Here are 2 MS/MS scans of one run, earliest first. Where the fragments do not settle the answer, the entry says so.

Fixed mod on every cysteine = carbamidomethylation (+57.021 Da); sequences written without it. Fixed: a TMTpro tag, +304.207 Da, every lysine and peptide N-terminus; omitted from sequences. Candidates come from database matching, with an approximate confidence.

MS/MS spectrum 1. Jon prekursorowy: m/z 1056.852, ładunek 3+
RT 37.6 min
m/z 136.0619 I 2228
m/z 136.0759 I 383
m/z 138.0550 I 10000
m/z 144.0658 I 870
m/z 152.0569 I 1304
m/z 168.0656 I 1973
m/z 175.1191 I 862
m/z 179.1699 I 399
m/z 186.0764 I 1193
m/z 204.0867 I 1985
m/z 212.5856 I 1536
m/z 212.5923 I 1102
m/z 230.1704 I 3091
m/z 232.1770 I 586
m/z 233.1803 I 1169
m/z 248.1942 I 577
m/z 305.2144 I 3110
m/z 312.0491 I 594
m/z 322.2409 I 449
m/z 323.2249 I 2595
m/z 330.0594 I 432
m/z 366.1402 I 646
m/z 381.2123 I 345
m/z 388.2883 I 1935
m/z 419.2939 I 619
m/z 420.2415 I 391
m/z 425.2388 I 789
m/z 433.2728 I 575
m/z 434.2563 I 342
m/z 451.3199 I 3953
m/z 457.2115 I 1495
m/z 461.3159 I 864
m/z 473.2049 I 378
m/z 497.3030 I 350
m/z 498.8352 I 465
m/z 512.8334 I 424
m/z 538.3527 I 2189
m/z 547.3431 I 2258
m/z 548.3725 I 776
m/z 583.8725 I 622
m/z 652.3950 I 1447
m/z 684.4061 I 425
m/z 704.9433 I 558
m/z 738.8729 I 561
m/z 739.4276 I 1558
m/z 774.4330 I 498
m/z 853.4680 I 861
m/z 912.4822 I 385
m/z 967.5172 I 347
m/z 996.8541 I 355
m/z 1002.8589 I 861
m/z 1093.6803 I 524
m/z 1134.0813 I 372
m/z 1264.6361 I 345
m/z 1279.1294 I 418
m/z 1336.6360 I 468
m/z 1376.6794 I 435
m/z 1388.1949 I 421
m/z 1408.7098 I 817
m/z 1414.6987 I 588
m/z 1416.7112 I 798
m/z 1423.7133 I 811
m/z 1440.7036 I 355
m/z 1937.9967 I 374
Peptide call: RKMS[+79.9663]GGSTM[+15.9949]SSGGGNTNNSNSK selected as M+1 [leaning, 70%]; RKMSGGSTM[+15.9949]S[+79.9663]SGGGNTNNSNSK selected as M+1 [doubtful, 10%]
These differ only in where the modification sits.
Ions assigned (first sequence): y1 = 451.3199, y2 = 538.3527, y3 = 652.3950, y4 = 739.4276, y5 = 853.4680, y6 = 967.5172, y12 = 1440.7036, b1 = 461.3159, b3²⁺ = 512.8334, y11-NH3 = 1336.6360, b4-H3PO4 = 1093.6803, b4-H3PO4²⁺ = 547.3431, cleaved tag = 305.2144

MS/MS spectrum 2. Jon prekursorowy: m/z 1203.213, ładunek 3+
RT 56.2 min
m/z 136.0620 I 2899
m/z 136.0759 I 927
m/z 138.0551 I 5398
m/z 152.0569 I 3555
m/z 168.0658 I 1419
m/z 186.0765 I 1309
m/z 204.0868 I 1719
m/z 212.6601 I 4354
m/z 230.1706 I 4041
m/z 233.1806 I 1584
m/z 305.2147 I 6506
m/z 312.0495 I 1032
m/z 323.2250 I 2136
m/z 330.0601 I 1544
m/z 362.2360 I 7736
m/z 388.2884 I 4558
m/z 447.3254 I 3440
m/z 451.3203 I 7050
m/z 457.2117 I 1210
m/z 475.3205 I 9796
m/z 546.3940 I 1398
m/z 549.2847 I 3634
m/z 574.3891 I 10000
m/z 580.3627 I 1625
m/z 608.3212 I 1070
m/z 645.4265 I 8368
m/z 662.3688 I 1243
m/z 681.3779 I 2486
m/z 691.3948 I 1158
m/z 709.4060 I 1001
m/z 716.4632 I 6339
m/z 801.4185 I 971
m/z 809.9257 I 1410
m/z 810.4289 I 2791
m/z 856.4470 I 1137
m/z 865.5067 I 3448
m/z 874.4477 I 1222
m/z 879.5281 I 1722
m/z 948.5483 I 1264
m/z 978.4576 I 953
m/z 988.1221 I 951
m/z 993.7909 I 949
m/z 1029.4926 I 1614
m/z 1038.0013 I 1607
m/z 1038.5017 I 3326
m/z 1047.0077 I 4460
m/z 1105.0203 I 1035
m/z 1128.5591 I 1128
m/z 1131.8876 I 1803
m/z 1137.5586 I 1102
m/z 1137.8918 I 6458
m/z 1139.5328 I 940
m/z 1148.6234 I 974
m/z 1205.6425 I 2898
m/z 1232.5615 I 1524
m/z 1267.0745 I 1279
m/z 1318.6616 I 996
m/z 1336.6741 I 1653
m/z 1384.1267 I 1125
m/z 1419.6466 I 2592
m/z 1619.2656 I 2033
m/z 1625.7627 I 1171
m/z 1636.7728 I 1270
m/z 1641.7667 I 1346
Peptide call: GLVAAYS[+79.9663]GESDS[+79.9663]EEEQERGGPEREEK selected as M+1 [tentative, 50%]; GLVAAYS[+79.9663]GES[+79.9663]DSEEEQERGGPEREEK selected as M+1 [doubtful, 35%]; GLVAAYSGES[+79.9663]DS[+79.9663]EEEQERGGPEREEK selected as M+1 [doubtful, 15%]
These differ only in where the modification sits.
Ions assigned (first sequence): y1 = 451.3203, y2 = 580.3627, y3 = 709.4060, y4 = 865.5067, y7 = 1148.6234, y8 = 1205.6425, y9²⁺ = 681.3779, y11²⁺ = 809.9257, y12²⁺ = 874.4477, b1 = 362.2360, b2 = 475.3205, b3 = 574.3891, b4 = 645.4265, b5 = 716.4632, b6 = 879.5281, y3-H2O = 691.3948, y11-NH3²⁺ = 801.4185, y15-H3PO4²⁺ = 1038.0013, b7-H3PO4 = 948.5483, b11-H3PO4 = 1336.6741, a2 = 447.3254, a3 = 546.3940, Imm-Y = 136.0759, cleaved tag = 305.2147, y11²⁺ M+1 = 810.4289, y15-H3PO4²⁺ M+1 = 1038.5017

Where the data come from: The sample material stems from Mus musculus. Experimental condition: run type: fraction series; material: leukemia cells from xenograft; health: CRLF2-rearranged Ph-like B-cell acute lymphoblastic leukemia; treatment: ruxolitinib in vivo; extract: TiO2 phosphopeptide enrichment; mixed channels: ruxolitinib 0, 3, 7, 28, 56 days in two xenograft models; fraction: 19. The protein sample was treated with trypsin for digestion. The peptide ions were fragmented by HCD; the mass spectrometer was Q Exactive HF.